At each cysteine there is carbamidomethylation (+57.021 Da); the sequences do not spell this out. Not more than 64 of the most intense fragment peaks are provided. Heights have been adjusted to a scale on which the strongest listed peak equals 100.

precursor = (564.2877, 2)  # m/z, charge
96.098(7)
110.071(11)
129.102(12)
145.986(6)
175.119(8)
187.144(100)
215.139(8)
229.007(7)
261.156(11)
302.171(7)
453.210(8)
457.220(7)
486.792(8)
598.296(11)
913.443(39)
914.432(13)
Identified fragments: 261.156 (y3), 598.296 (y6), 913.443 (y9), 457.220 (y9++), 215.139 (b2), 302.171 (b3), 129.102 (y1-H2O), 187.144 (a2), 453.210 (internal SEVH), 110.071 (Imm-H)
Best hit: TISEVHAEGGK
Probability: 0.90
Alternative assignments: -
Formula: C47H78N14O18; Theoretical neutral mass: 1126.5619 Da; Bond coverage: 4 of 10; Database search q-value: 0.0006; Protein match: Saccharopine dehydrogenase [NADP(+), L-glutamate-forming] (ASPBRDRAFT_75673, A0A1L9UHD6); Residues: 139-149; Protein's organism: Aspergillus brasiliensis; Measured neutral mass: 1126.561 Da; Order not shown by the fragments: T1-I2, E4-V5, H6-E8, G9-K11

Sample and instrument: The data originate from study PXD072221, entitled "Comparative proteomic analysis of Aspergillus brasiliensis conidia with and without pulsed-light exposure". The material is from Aspergillus brasiliensis CBS 101740. Proteins briefly migrated in SDS-PAGE, excised as a single band, cysteines alkylated, trypsin digested; label-free LC-MS/MS on a Q Exactive HF. The sample: strain: CBS 101740; material: conidia; treatment: pulsed light; dose: 1.24 J/cm2. enzyme=trypsin. Data were collected on Q Exactive HF.